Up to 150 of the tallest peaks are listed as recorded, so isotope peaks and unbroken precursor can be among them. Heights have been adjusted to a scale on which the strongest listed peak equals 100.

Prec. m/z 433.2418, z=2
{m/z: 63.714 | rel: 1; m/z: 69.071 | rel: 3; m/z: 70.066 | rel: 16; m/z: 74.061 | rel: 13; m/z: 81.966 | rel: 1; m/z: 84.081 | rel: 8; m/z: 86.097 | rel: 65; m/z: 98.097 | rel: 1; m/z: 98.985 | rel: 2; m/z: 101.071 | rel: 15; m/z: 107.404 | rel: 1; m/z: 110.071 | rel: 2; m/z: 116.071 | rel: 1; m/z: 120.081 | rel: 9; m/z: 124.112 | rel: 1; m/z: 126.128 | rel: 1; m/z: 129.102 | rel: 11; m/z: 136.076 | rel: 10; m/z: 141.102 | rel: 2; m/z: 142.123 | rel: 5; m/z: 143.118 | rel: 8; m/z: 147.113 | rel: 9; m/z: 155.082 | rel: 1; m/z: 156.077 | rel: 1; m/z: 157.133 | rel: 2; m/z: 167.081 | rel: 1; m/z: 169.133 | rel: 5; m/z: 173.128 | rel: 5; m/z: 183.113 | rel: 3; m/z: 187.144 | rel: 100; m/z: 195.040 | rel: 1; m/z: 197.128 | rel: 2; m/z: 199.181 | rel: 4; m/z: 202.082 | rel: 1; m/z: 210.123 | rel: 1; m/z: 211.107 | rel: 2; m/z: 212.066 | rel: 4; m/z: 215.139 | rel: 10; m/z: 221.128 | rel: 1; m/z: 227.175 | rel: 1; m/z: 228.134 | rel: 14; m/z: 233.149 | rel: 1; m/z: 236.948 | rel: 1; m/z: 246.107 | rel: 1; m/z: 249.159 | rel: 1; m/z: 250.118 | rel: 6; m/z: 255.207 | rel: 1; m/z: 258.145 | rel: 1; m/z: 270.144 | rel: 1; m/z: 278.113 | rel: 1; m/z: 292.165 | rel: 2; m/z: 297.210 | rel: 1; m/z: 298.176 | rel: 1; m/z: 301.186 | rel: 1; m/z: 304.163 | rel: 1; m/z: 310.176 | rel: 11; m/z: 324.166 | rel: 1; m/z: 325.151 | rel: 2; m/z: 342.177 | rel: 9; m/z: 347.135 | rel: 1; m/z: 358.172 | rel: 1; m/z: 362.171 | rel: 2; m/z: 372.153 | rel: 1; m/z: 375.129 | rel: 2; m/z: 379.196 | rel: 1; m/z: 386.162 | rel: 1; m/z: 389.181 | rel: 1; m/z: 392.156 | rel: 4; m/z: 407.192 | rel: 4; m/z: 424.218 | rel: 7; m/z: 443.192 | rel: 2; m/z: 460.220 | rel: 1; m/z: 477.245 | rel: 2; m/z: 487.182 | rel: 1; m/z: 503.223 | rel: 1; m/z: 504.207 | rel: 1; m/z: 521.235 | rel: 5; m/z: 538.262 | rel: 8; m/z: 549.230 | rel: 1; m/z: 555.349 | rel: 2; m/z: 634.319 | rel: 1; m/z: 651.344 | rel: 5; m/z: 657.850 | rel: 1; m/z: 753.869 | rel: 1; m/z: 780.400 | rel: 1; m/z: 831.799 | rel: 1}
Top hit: TLINNYK
Assignment confidence: 0.90
Competing matches: TIINNYK, 0.10
The sequence fits with Ile and with Leu.
Mods: none
Chemical formula: C39H64N10O12
Monoisotopic mass: 864.4705 Da
Explained intensity: 72%
Cleavages seen: 5 of 6
Residues whose order the peaks leave open: T1-L2
Labelled peaks (best match): a1 at 74.06; imm(K-NH3) at 84.08; imm(L/I) at 86.10; y1-H2O at 129.10; imm(Y) at 136.08; y1 at 147.11; a2 at 187.14; b2-H2O at 197.13; internal LI-CO at 199.18; b2 at 215.14; internal LI at 227.18; internal IN at 228.13; internal NY-CO at 250.12; internal NY at 278.11; y2-H2O at 292.17; y2 at 310.18; internal INN at 342.18; internal NNY at 392.16; y3-NH3 at 407.19; y3 at 424.22; y4-NH3 at 521.24; y4 at 538.26; y5-NH3 at 634.32; y5 at 651.34

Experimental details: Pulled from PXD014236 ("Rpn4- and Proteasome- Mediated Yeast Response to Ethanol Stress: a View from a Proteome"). Origin (species): Saccharomyces cerevisiae. Sample details: medium: YPD. Proteolysis was carried out with trypsin. Run on Q Exactive HF.